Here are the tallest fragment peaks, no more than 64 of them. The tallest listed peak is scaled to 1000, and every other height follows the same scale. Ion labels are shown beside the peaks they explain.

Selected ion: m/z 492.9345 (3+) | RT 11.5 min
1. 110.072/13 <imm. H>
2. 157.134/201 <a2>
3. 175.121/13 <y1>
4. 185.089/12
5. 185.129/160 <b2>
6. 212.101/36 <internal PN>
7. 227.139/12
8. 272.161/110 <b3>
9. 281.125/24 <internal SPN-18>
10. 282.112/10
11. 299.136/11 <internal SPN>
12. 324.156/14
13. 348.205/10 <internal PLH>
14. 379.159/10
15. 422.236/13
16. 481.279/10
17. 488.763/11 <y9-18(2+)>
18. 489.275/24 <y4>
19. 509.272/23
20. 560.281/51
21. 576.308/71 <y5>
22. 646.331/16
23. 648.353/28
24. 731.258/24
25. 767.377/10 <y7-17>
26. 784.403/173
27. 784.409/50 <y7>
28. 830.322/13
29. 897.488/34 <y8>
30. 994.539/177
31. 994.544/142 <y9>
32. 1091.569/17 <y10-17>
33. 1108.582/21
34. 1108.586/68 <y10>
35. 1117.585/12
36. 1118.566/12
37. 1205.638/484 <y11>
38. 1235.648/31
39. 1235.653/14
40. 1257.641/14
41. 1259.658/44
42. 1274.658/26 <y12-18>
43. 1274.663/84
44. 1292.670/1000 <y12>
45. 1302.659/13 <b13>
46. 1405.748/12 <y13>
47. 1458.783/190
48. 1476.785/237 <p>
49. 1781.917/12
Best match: ALSPNPLHASNTVR - 0.99
Modifications: none; Theoretical neutral mass: 1475.7845 Da; Mass error: -1.9 ppm; Matched intensity: 73%; Backbone bonds with an ion: 10 of 13; Neutral mass: 1475.782 Da; Residues the ladder does not order: H8-A9, N11-V13

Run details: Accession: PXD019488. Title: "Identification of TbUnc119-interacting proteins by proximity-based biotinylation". Sample source (organism): Trypanosoma brucei. Conditions of this sample: strain: procyclic form; material: cells; genotype: N-terminal BioID2 fusion of TbUnc119 (3HA-BioID2-TbUnc119), cumate-inducible; treatment: proximity biotinylation bait: TbUnc119; extract: streptavidin affinity-purified biotinylated proteins, on-bead trypsin digest. Proteolysis was carried out with trypsin. Which instrument? TripleTOF 5600.